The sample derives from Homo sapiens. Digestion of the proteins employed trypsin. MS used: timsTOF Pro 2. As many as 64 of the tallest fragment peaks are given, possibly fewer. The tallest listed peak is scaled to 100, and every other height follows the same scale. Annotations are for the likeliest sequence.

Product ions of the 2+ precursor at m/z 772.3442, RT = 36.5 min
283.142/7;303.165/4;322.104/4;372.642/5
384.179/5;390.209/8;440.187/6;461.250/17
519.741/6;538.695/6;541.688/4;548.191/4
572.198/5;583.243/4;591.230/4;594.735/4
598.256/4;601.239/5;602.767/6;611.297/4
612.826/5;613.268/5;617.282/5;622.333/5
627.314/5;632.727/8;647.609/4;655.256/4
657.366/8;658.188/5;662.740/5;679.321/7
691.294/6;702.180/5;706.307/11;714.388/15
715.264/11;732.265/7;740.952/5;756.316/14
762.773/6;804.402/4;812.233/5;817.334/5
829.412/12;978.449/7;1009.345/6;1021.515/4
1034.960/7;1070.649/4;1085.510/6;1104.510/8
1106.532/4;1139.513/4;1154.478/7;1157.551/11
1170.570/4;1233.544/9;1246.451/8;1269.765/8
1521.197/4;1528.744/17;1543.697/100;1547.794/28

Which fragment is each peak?
a2 = 283.142, y4 = 390.209, b3 = 440.187, y5 = 461.250, y12(2+) = 617.282, y7 = 657.366, y8 = 714.388, b5 = 715.264, y9 = 829.412, y11 = 1104.510, b10 = 1154.478, y12 = 1233.544

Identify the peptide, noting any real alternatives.
1. FYEQM(+15.99)N(+0.98)GPVAGASR (prob. 99%)

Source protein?
Elongation factor 1-delta (EEF1D, P29692), residues 25 to 38.